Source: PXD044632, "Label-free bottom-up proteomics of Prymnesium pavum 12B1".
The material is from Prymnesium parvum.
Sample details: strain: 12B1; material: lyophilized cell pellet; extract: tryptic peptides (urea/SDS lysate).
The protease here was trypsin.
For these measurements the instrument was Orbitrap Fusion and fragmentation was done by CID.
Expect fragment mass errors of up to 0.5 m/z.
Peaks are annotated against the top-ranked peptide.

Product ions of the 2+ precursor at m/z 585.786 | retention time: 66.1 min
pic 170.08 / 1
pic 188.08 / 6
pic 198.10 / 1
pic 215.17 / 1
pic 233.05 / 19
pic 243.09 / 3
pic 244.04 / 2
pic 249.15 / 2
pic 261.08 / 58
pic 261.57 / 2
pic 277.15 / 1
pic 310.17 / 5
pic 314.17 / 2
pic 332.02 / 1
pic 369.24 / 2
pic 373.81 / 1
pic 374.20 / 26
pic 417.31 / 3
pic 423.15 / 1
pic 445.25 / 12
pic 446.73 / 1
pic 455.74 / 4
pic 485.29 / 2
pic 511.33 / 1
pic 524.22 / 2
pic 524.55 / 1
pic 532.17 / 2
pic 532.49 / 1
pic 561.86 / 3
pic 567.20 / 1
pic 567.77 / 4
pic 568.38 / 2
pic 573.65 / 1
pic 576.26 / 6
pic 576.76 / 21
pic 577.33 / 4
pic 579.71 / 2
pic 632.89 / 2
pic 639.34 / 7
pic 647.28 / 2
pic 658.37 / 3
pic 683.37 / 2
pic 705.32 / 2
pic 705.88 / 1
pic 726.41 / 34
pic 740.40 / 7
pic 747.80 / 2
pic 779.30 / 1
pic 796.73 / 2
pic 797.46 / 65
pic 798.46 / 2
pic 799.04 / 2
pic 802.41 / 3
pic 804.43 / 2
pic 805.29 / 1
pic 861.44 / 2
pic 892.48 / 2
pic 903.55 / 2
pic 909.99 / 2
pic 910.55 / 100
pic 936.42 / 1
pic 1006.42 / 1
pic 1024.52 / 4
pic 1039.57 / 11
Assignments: y(2) +YK = 310.17 | y(4) +TL = 524.22 | y(5) +D = 639.34 | y(6) +S = 726.41 | y(7) +A = 797.46 | y(8) +I = 910.55 | y(8)^2+ = 455.74 | y(9) +E = 1039.57 | b(2) +ME = 261.08 | b(3) +I = 374.20 | b(4) +A = 445.25 | b(8) = 861.44 | b(9) +Y = 1024.52 | y(8)-H2O = 892.48 | b(2)-H2O = 243.09 | a(2) = 233.05 | a(4) = 417.31 | precursor-H2O^2+ = 576.76 | y(7) M+1 = 798.46
Interpretation: MEIASDTLYK
Match probability: 0.99
Mods: none | Cleavages seen: 8 of 9 | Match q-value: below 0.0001 | Source protein: pyruvate dehydrogenase (acetyl-transferring) (AB1Y20_023430, A0AB34JG81) | Species: Prymnesium parvum | Residues the ladder does not order: T7-L8